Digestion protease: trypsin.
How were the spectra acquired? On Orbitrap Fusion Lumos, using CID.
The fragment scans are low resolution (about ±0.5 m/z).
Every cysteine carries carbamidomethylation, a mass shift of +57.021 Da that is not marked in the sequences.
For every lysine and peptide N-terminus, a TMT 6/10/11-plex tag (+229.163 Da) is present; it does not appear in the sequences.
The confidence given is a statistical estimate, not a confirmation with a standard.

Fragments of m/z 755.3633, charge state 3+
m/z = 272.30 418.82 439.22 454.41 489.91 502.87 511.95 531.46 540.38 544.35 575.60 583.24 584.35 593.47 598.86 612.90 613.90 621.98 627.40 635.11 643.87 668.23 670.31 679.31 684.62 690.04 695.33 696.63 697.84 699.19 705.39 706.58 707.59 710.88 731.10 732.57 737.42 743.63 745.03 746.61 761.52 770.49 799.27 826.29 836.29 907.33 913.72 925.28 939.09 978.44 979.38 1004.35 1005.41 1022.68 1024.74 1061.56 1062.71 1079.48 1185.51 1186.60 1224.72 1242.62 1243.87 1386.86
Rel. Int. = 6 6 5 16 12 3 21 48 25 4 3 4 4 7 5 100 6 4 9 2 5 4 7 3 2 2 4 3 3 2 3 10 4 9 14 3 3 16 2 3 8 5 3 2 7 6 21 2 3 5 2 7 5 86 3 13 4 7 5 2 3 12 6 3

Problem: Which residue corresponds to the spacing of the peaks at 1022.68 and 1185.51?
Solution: A residue mass of 163.06, that of tyrosine (Y), matches the observed gap of 162.83.

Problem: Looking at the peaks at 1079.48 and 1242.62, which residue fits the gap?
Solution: Spacing 163.14 -> tyrosine (Y), residue mass 163.06.

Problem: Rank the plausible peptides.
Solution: GSEGYLAATYPTVGQTS(+79.97)PR (98%)

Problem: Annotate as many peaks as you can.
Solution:
- 612.90: b10-H2O²⁺
- 1022.68: y9
- 531.46: b9-H2O²⁺
- 540.38: b9²⁺ or y4
- 913.72: b16²⁺
- 511.95: y9²⁺
- 454.41: b7²⁺ or y8-H2O²⁺
- 1061.56: b9-H2O
- 1242.62: b10
- 489.91: b8²⁺
- 627.40: y6-H3PO4
- 1079.48: b9
- 593.47: y10²⁺
- 836.29: b6
- 272.30: y2
- 439.22: y3
- 1185.51: y10
- 770.49: b13²⁺
- 978.44: b8
- 643.87: y11²⁺
- 621.98: b10²⁺
- 544.35: y10-H3PO4²⁺
- 1062.71: b9-H2O 13C
- 668.23: y5
- 679.31: y12²⁺
- 705.39: b5-H2O
- 1186.60: y10 13C
- 979.38: b8 13C
- 925.28: y8

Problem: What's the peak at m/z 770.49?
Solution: mz=770.49; ion=b13²⁺; description=the first 13 residues (GSEGYLAATYPTV), charge 2+

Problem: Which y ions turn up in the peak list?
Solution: y2, y3, y5, y8, y9, y10, y11 and y12.

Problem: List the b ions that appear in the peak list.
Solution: b6, b8, b9, b10, b13 and b16.

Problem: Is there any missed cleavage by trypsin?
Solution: Zero missed sites.